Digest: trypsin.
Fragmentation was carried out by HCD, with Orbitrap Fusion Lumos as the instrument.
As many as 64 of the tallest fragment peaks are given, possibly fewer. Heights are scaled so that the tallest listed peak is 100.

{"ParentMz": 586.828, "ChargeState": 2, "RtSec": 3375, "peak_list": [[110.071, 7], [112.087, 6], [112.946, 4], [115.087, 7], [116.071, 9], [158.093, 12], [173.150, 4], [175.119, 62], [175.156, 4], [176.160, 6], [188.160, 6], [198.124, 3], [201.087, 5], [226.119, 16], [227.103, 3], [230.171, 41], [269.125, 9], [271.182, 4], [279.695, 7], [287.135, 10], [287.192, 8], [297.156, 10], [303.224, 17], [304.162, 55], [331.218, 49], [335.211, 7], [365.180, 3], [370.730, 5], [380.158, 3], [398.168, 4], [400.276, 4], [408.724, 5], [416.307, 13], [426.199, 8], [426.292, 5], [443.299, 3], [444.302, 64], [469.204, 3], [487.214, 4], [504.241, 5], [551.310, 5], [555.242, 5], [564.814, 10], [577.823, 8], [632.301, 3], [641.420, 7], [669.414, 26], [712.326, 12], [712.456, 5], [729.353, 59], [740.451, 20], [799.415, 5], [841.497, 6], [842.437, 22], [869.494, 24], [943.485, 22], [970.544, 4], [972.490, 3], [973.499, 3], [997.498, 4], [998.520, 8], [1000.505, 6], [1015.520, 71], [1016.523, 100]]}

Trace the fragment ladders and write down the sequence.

The neutral mass calculated from the precursor m/z 586.828 and charge 2+ is 1171.641 Da.

y ladder as read from the C-terminus, with water plus a proton (19.018) as the base:
y1 175.119: +156.101 = R
y2 304.162: +129.043 = E
y4 504.241: +200.079 = possibly A + E
y5 632.301: +128.060 = Q
y6 729.353: +97.052 = P
y7 842.437: +113.084 = L/I
From the final y ion to the whole peptide (MH+): 330.21 = T with the terminal +229.16

b series, reading in from the N-terminus, initial value a proton (1.007):
b1 331.218: +330.211 = T with the terminal +229.16
b2 444.302: +113.084 = L/I
b4 669.414: +225.112 = possibly P + Q
b5 740.451: +71.037 = A
b6 869.494: +129.043 = E
Subtract the last b ion from the whole peptide (MH+, less water): 285.14 = possibly E + R, or V + W

The matched peptide is (+229.16)-TLPQAEER, calculated mass 1171.640 Da. Caveat: nothing in these steps tells L from I.

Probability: 0.99
Peak annotations: 112.09 -> imm(R-NH3), 158.09 -> y1-NH3, 175.12 -> y1, 198.12 -> internal PQ-CO, 201.09 -> internal AE, 226.12 -> internal PQ, 230.17 -> cleaved tag, 287.14 -> y2-NH3, 297.16 -> internal PQA, 303.22 -> a1, 304.16 -> y2, 331.22 -> b1, 365.18 -> y6^2, 416.31 -> a2, 426.20 -> internal PQAE, 426.29 -> b2-H2O, 444.30 -> b2, 487.21 -> y4-NH3, 504.24 -> y4, 555.24 -> internal PQAEE, 577.82 -> precursor-H2O^2, 632.30 -> y5, 641.42 -> a4, 669.41 -> b4, 712.33 -> y6-NH3, 712.46 -> a5, 729.35 -> y6, 740.45 -> b5, 841.50 -> a6, 842.44 -> y7, 869.49 -> b6